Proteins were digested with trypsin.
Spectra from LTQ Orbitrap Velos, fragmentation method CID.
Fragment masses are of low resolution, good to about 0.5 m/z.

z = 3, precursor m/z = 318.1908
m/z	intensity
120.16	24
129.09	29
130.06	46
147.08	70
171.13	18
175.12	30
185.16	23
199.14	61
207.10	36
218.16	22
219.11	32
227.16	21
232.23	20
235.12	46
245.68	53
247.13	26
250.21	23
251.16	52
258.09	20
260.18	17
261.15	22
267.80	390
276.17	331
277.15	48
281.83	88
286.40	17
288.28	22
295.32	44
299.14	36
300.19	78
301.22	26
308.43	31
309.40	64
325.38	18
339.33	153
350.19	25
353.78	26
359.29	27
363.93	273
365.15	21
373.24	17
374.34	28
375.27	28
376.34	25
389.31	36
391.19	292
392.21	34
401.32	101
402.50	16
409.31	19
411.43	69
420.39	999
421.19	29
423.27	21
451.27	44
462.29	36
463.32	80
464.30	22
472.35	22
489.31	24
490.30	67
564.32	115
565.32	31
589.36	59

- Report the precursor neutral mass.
  951.551 Da, found by subtracting 1.00728 from the m/z and multiplying the difference by 3.

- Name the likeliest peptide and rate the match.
  LLHVVDTR (high)

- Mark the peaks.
  175.12 -> y1, 199.14 -> a2, 227.16 -> b2, 276.17 -> y2, 281.83 -> b5 2+, 339.33 -> b6 2+, 363.93 -> y6 2+, 391.19 -> y3, 392.21 -> y3 13C, 420.39 -> y7 2+, 463.32 -> b4, 464.30 -> b4 13C, 490.30 -> y4, 589.36 -> y5

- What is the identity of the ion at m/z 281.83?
  Peak at m/z 281.83, assigned b5 2+: the first 5 residues (LLHVV), charge 2+.